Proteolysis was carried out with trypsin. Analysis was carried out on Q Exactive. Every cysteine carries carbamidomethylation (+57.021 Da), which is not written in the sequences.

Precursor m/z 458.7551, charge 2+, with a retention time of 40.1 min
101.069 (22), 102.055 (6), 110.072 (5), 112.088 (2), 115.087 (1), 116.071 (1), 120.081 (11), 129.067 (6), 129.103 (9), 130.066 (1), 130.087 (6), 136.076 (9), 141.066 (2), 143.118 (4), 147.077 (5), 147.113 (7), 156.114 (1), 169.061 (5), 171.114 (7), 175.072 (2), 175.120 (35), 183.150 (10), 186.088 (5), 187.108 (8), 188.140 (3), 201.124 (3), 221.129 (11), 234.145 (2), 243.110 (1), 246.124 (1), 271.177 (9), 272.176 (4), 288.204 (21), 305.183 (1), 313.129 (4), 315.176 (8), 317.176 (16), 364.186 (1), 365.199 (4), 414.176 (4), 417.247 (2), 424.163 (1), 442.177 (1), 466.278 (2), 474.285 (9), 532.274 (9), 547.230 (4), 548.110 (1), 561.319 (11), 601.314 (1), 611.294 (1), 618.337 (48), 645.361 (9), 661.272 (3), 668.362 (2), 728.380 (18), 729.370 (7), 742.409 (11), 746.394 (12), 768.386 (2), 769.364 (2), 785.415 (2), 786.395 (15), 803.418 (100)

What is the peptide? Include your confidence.
IGQGSWLR, 0.99

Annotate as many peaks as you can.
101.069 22 ?
102.055 6 ?
110.072 5 ?
112.088 2 imm. R-NH3
115.087 1 ?
116.071 1 ?
120.081 11 ?
129.067 6 ?
129.103 9 ?
130.066 1 ?
130.087 6 ?
136.076 9 ?
141.066 2 ?
143.118 4 a2
147.077 5 ?
147.113 7 ?
156.114 1 ?
169.061 5 ?
171.114 7 b2
175.072 2 ?
175.120 35 y1
183.150 10 ?
186.088 5 int(GQ)
187.108 8 ?
188.140 3 ?
201.124 3 ?
221.129 11 ?
234.145 2 ?
243.110 1 int(GQG)
246.124 1 ?
271.177 9 a3
272.176 4 ?
288.204 21 y2
305.183 1 ?
313.129 4 ?
315.176 8 ?
317.176 16 ?
364.186 1 ?
365.199 4 ?
414.176 4 ?
417.247 2 ?
424.163 1 ?
442.177 1 ?
466.278 2 ?
474.285 9 y3
532.274 9 ?
547.230 4 ?
548.110 1 ?
561.319 11 y4
601.314 1 y5-NH3
611.294 1 b6-H2O
618.337 48 y5
645.361 9 ?
661.272 3 ?
668.362 2 ?
728.380 18 y6-H2O
729.370 7 y6-NH3
742.409 11 ?
746.394 12 y6
768.386 2 ?
769.364 2 ?
785.415 2 y7-H2O
786.395 15 y7-NH3
803.418 100 y7

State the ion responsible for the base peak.
m/z 803.418 is labelled y7, which refers to the last 7 residues (GQGSWLR), charge 1+.

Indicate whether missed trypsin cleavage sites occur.
None.

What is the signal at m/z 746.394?
The peak at m/z 746.394 is assigned to y6, which represents the last 6 residues (QGSWLR), charge 1+.